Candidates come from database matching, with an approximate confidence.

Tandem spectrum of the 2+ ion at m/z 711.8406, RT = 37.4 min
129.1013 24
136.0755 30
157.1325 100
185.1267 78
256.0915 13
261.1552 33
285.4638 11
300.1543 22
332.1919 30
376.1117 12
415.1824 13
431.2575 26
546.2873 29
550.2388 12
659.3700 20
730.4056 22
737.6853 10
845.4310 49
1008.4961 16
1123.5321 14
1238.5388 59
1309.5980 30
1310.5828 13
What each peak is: 129.1013 = y(1)-18; 136.0755 = imm(Y); 157.1325 = a(2); 185.1267 = b(2); 261.1552 = y(2); 300.1543 = b(3); 332.1919 = y(3); 415.1824 = b(4); 431.2575 = y(4); 546.2873 = y(5); 659.3700 = y(6); 730.4056 = y(7); 845.4310 = y(8); 1008.4961 = y(9); 1123.5321 = y(10); 1238.5388 = y(11); 1309.5980 = y(12)
Interpretation: LAS[+27.9949]DYDALDVANK
Posterior probability: 90%
Mods: formylation on S3; Monoisotopic mass: 1421.6674 Da; Precursor error: -0.6 ppm; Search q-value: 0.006; Protein match: Large ribosomal subunit protein uL23B (rpl-23A.2, Q20647); Location: 130-142; Protein's organism: Caenorhabditis elegans; Order not fixed by the main ion series: N12-K13

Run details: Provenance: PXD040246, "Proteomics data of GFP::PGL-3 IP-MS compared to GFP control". The sample is from Caenorhabditis elegans. Digested with trypsin. Setup: Orbitrap Exploris 480, HCD.